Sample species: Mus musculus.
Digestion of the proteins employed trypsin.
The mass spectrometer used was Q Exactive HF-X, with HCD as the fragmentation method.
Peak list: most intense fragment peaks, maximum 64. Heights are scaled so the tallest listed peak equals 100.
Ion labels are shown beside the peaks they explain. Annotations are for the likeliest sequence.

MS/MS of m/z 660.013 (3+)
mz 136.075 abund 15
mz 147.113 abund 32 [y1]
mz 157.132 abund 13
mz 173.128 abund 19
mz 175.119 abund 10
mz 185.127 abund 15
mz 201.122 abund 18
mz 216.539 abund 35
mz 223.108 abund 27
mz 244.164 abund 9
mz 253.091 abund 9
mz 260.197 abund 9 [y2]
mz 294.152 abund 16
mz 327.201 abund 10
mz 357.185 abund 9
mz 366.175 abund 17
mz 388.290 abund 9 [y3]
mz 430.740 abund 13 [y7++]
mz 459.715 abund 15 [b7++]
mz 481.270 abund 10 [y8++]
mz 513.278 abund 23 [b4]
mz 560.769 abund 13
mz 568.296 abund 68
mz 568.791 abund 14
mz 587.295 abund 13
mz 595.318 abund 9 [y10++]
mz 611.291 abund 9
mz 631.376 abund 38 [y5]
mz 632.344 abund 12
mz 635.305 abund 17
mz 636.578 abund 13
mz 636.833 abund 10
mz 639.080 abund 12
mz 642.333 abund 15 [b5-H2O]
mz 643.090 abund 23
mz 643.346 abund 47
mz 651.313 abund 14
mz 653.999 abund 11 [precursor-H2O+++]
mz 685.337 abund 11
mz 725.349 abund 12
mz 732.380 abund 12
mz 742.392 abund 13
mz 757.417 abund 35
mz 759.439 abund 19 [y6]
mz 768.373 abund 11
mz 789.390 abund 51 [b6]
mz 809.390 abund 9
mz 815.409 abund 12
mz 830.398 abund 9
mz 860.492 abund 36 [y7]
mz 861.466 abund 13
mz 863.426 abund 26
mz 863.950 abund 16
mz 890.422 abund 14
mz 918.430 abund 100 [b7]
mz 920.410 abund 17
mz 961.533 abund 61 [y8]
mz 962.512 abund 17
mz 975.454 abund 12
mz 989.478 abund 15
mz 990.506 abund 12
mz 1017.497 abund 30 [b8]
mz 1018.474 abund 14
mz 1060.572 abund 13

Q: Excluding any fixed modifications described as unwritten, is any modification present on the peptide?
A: The answer is no.

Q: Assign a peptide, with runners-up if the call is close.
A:
- LRQDFEEVTTQNEKLK [99%]